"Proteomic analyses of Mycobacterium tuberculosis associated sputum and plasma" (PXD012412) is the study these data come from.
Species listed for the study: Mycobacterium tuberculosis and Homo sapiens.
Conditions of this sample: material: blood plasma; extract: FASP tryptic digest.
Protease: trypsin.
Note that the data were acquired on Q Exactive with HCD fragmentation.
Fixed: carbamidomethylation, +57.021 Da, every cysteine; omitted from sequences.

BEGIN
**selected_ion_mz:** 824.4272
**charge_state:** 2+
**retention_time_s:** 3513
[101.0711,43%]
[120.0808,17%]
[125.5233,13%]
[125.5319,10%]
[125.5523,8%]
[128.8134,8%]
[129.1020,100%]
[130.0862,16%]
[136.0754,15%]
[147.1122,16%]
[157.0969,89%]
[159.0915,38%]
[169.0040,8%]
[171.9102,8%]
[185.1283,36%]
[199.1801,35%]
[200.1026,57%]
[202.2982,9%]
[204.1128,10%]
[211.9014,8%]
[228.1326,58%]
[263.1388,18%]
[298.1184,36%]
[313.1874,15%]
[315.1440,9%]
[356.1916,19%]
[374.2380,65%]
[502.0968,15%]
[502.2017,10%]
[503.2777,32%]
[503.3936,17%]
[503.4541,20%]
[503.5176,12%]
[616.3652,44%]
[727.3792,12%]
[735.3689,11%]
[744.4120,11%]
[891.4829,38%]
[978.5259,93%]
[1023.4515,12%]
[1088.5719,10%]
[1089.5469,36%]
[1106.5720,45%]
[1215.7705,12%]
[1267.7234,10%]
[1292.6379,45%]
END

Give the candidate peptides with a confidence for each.
- [Carbamyl]-IAQWQSFQLEGGLK	0.85

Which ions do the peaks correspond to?
147.1122  y1
374.2380  y4
503.2777  y5
616.3652  y6
744.4120  y7
891.4829  y8
978.5259  y9
1106.5720  y10
1292.6379  y11
157.0969  b1
228.1326  b2
356.1916  b3
130.0862  y1-NH3
1088.5719  y10-H2O
1089.5469  y10-NH3
129.1020  a1
200.1026  int AQ
315.1440  int QW
101.0711  immonium Q
120.0808  immonium F
159.0915  immonium W

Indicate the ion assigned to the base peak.
At m/z 129.1020 the ion is a1, which denotes the first residue (I), charge 1+, minus CO.